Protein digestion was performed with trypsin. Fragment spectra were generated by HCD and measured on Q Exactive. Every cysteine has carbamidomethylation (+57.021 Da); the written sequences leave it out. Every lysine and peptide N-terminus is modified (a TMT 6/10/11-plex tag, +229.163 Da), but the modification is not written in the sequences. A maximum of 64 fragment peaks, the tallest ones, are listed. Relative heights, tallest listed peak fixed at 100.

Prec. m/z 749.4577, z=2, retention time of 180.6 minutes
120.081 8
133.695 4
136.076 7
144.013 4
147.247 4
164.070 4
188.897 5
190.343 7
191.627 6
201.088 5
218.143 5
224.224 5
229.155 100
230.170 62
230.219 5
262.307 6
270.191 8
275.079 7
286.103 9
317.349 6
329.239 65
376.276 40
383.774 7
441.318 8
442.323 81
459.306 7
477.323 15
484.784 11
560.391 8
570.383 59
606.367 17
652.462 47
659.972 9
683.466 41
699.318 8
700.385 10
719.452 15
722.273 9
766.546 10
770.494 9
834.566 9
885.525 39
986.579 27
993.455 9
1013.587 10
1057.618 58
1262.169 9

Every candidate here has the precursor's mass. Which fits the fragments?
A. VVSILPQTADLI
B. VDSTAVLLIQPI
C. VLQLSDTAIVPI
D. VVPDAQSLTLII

Answer: C, VLQLSDTAIVPI. How many b and y ions match? 1 for A, 2 for B, 9 for C and 1 for D.

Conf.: 99%
Annotation:
m/z 229.155: y2
m/z 230.170: whole tag
m/z 329.239: b1
m/z 442.323: b2
m/z 570.383: b3
m/z 683.466: b4
m/z 770.494: b5
m/z 885.525: b6
m/z 986.579: b7
m/z 1057.618: b8